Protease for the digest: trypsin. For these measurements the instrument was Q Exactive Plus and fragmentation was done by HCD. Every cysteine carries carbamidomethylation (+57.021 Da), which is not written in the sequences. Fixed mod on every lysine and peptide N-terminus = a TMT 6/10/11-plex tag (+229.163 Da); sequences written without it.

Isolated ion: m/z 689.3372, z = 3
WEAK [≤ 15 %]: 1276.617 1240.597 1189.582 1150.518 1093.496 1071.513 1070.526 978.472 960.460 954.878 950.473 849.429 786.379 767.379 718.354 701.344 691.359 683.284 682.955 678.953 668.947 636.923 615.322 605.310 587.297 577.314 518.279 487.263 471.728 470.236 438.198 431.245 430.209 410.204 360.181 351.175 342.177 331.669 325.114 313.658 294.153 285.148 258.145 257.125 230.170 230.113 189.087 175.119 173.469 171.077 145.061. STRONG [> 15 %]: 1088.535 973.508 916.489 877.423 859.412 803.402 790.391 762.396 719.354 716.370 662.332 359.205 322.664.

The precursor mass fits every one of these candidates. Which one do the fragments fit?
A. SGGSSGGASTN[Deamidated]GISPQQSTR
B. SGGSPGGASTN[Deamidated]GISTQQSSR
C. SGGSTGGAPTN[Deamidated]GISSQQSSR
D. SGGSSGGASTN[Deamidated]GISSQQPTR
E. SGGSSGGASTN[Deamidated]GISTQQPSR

The peptide is SGGSSGGASTN[Deamidated]GISTQQPSR (E).

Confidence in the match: 99%
Interpreted peaks: 145.061 internal GS, 171.077 internal ST-18, 175.119 y1, 189.087 internal ST, 230.113 internal TQ, 230.170 intact tag, 257.125 internal QQ, 258.145 internal GIS, 342.177 y3-17, 359.205 y3, 431.245 b3, 470.236 y4-17, 487.263 y4, 518.279 b4, 577.314 a5, 587.297 b5-18, 605.310 b5, 615.322 y5, 662.332 b6, 691.359 a7, 701.344 b7-18, 716.370 y6, 719.354 b7, 762.396 a8, 786.379 y7-17, 790.391 b8, 803.402 y7, 849.429 a9, 859.412 b9-18, 877.423 b9, 916.489 y8, 950.473 a10, 960.460 b10-18, 973.508 y9, 978.472 b10, 1070.526 y10-18, 1071.513 y10-17, 1088.535 y10, 1093.496 b11, 1150.518 b12, 1189.582 y11, 1276.617 y12